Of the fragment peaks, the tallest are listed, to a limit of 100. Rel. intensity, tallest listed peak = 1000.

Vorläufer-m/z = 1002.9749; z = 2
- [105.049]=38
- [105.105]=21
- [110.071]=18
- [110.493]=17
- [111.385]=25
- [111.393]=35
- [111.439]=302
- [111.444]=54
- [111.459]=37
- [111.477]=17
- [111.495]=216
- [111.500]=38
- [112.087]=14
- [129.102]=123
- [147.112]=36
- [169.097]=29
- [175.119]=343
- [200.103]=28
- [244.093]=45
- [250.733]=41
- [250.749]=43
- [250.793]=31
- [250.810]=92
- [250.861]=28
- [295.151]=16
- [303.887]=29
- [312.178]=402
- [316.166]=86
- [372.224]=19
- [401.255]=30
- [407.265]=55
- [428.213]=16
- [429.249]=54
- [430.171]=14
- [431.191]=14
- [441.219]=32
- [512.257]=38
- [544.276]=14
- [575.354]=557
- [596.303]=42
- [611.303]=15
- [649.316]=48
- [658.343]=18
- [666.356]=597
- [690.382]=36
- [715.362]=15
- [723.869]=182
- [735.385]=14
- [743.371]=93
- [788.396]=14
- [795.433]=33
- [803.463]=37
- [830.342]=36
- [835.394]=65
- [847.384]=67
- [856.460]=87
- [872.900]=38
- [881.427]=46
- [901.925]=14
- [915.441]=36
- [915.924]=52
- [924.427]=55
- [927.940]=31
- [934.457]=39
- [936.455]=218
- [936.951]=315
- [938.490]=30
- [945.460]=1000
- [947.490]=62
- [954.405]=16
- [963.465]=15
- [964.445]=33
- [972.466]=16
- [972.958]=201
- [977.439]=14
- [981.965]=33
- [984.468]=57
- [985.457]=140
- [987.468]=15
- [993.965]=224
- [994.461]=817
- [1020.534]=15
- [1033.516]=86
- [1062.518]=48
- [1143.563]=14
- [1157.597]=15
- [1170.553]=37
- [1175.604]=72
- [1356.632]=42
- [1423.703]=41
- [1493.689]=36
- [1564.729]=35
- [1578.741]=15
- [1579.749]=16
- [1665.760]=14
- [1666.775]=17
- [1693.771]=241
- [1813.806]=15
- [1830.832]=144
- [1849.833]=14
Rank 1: DQWEDRIQVWHAEHR, probability 0.99
Mods: none
Error: +0.1 ppm
Share of listed intensity explained: 60%
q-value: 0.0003
Source protein: Ezrin (EZR, P15311)
Organism: Homo sapiens
Residues the ladder does not order: none
Explained peaks: 110.071 imm(H) | 112.087 imm(R-NH3) | 175.119 y(1) | 244.093 b(2) | 295.151 y(2)-NH3 | 312.178 y(2) | 430.171 b(3) | 441.219 y(3) | 512.257 y(4) | 649.316 y(5) | 666.356 y(10)^2+ | 715.362 y(11)-NH3^2+ | 723.869 y(11)^2+ | 788.396 y(12)^2+ | 830.342 b(6) | 835.394 y(6) | 847.384 b(13)^2+ | 881.427 y(13)^2+ | 915.924 b(14)^2+ | 934.457 y(7) | 936.455 y(14)-H2O^2+ | 936.951 y(14)-NH3^2+ | 945.460 y(14)^2+ | 993.965 prec-H2O^2+ | 994.461 prec-NH3^2+ | 1062.518 y(8) | 1157.597 y(9)-H2O | 1170.553 b(9) | 1175.604 y(9) | 1356.632 b(10) | 1493.689 b(11) | 1564.729 b(12) | 1693.771 b(13) | 1813.806 b(14)-NH3 | 1830.832 b(14)

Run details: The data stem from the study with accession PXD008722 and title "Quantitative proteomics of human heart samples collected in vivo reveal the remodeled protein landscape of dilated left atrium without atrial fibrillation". Organism of origin: Homo sapiens. Deep label-free proteomics of cardiac biopsies taken during mitral valve surgery from patients with mitral valve regurgitation and dilated left atrium but no atrial fibrillation, comparing right atrium, left atrium and left ventricle. These runs cover only right atrial biopsies from three individuals, each pre-fractionated into 12 high-pH fractions. Recorded for this sample: material: right atrium biopsy; clinical group: mitral valve regurgitation; fraction: 10. Protein digestion was performed with trypsin. Fragment spectra were generated by HCD and measured on Q Exactive.